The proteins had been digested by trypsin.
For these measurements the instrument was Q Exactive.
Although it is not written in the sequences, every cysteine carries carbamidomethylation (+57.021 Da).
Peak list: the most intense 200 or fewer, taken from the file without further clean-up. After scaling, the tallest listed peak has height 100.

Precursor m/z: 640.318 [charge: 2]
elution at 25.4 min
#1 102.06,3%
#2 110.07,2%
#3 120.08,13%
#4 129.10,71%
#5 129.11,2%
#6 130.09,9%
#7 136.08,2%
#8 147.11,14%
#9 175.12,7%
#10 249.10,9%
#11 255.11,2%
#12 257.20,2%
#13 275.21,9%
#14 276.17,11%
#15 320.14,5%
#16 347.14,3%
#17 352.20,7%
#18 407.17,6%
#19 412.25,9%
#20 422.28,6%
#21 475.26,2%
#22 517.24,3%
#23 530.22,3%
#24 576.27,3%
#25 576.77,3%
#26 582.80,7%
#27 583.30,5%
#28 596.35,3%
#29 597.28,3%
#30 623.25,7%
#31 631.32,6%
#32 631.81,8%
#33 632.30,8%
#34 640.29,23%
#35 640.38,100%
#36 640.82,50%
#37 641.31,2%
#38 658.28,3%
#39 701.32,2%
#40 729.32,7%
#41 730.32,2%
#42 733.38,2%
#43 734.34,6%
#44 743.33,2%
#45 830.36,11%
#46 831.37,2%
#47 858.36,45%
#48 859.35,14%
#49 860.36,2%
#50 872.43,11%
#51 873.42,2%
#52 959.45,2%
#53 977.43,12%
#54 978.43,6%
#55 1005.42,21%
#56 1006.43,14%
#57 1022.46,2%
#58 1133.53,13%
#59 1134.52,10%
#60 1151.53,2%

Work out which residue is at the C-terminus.
The residue is lysine (K).

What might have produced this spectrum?
  DREEQAEFKK (almost certain)

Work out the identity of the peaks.
102.06 E immonium, 120.08 F immonium, 129.10 y1-H2O, 129.11 R immonium, 130.09 y1-NH3, 147.11 y1, 255.11 b2-NH3, 257.20 y2-H2O, 275.21 y2, 276.17 internal FK, 422.28 y3, 530.22 b4, 582.80 y9²⁺, 583.30 y9²⁺ iso1, 631.32 parent-H2O²⁺, 631.81 parent-NH3²⁺, 658.28 b5, 729.32 b6, 730.32 b6 iso1, 733.38 y6-NH3, 830.36 a7, 831.37 a7 iso1, 858.36 b7, 859.35 b7 iso1, 860.36 b7 iso2, 977.43 a8, 978.43 a8 iso1, 1005.42 b8, 1006.43 b8 iso1, 1133.53 b9, 1134.52 b9 iso1

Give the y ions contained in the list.
y1, y2, y3 and y9.